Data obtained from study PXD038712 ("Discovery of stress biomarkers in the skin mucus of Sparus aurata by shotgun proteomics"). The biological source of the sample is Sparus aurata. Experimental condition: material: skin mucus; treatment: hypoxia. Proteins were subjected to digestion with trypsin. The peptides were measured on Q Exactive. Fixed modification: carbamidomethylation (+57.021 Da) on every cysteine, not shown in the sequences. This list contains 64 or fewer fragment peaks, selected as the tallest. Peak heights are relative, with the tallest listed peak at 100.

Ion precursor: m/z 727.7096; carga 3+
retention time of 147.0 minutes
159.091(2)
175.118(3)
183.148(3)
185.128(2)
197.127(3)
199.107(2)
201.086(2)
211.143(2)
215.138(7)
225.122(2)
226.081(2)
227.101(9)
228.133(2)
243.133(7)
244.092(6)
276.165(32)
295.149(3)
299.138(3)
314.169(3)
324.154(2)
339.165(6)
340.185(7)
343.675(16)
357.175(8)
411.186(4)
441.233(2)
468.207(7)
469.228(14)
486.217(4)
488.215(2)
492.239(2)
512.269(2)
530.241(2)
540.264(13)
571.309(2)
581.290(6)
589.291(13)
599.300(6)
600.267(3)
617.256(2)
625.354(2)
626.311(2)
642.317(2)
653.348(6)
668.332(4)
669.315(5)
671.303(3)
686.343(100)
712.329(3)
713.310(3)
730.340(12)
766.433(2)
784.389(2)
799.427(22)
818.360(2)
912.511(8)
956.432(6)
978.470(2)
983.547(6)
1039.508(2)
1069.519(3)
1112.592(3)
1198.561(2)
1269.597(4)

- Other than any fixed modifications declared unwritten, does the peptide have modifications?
  No, none.

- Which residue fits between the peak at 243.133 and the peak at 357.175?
  The match is asparagine (N): gap 114.042, residue mass 114.043.

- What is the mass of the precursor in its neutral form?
  2180.107 Da, calculated as (m/z − 1.00728) × 3.

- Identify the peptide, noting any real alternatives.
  {"ELNELMPELEAILPPTDTR": "very strong"}

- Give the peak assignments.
  175.118 -> y1, 183.148 -> internal LP-CO, 185.128 -> internal AI, 199.107 -> internal PT, 201.086 -> internal EA, 211.143 -> internal LP, 215.138 -> a2, 225.122 -> b2-H2O, 226.081 -> internal NE-H2O, 227.101 -> internal PE, 228.133 -> internal LN, 243.133 -> b2, 244.092 -> internal NE, 276.165 -> y2, 295.149 -> y5^2, 314.169 -> internal LEA, 339.165 -> b3-H2O, 340.185 -> internal PEL, 343.675 -> y6^2, 357.175 -> b3, 411.186 -> internal PPTD, 468.207 -> b4-H2O, 469.228 -> internal PELE, 486.217 -> b4, 488.215 -> internal NELM, 492.239 -> y4, 540.264 -> internal PELEA, 571.309 -> a5, 581.290 -> b5-H2O, 589.291 -> y5, 599.300 -> b5, 653.348 -> internal PELEAI, 668.332 -> y6-H2O, 669.315 -> y6-NH3, 686.343 -> y6, 712.329 -> b6-H2O, 713.310 -> b6-NH3, 730.340 -> b6, 799.427 -> y7, 912.511 -> y8, 956.432 -> b8, 983.547 -> y9, 1069.519 -> b9, 1112.592 -> y10, 1198.561 -> b10, 1269.597 -> b11

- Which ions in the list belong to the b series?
  b2, b3, b4, b5, b6, b8, b9, b10 and b11.

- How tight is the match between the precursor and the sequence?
  Error in ppm: +1.6 (calculated m/z 727.7084).

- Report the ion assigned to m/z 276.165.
  m/z 276.165 = y2; the last 2 residues (TR), charge 1+.